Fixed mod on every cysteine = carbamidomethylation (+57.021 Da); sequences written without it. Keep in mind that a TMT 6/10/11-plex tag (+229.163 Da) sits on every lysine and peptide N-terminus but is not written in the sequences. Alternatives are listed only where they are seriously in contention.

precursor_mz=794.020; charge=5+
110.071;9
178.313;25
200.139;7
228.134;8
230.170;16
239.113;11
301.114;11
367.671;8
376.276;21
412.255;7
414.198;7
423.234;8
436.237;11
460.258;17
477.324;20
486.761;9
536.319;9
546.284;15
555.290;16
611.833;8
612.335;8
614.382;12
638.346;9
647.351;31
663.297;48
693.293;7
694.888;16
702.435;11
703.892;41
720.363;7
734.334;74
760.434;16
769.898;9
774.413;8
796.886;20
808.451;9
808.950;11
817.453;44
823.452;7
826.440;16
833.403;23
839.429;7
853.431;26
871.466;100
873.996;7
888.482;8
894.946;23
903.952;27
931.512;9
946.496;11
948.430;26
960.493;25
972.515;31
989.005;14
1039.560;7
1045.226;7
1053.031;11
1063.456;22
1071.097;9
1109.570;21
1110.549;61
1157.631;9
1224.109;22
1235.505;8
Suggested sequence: GCTDAVDN[+0.9840]GDKLTLGQDINILALHTPCHTK [99%]
Intensity explained: 86%; Cleavages seen: 25 of 29; Observed mass: 3965.064 Da
Ion assignments:
110.071;9 immonium H
178.313;25 none
200.139;7 int. IN-CO
228.134;8 int. IN
230.170;16 whole tag
239.113;11 int. HT
301.114;11 int. GQD
367.671;8 none
376.276;21 y1
412.255;7 int. NILA
414.198;7 int. LGQD
423.234;8 int. ALHT
436.237;11 y5(2+)
460.258;17 none
477.324;20 y2
486.761;9 y6(2+)
536.319;9 none
546.284;15 y7-H2O(2+)
555.290;16 y7(2+)
611.833;8 y8(2+)
612.335;8 y8(2+) isotope
614.382;12 y3
638.346;9 y9-H2O(2+)
647.351;31 y9(2+)
663.297;48 b4
693.293;7 none
694.888;16 y10-H2O(2+)
702.435;11 none
703.892;41 y10(2+)
720.363;7 none
734.334;74 b5
760.434;16 y11(2+)
769.898;9 none
774.413;8 y4
796.886;20 b11(2+)
808.451;9 y12-H2O(2+)
808.950;11 y12-NH3(2+)
817.453;44 y12(2+)
823.452;7 none
826.440;16 none
833.403;23 b6
839.429;7 none
853.431;26 b12(2+)
871.466;100 y5
873.996;7 y13(2+)
888.482;8 none
894.946;23 b13-H2O(2+)
903.952;27 b13(2+)
931.512;9 y14(2+)
946.496;11 none
948.430;26 b7
960.493;25 b14(2+)
972.515;31 y6
989.005;14 b15(2+)
1039.560;7 none
1045.226;7 y24(3+)
1053.031;11 b16(2+)
1063.456;22 b8
1071.097;9 none
1109.570;21 y7
1110.549;61 b17(2+)
1157.631;9 none
1224.109;22 b19(2+)
1235.505;8 b10

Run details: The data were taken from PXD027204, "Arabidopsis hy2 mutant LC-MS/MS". Taxonomy: Arabidopsis thaliana. The sample: strain: Col-4; material: seedlings; genotype: wild type; medium: half-strength Murashige and Skoog, 1% sucrose, agar; fraction: 5. Protein cleavage by trypsin. Run on Orbitrap Fusion Lumos, fragmented with HCD.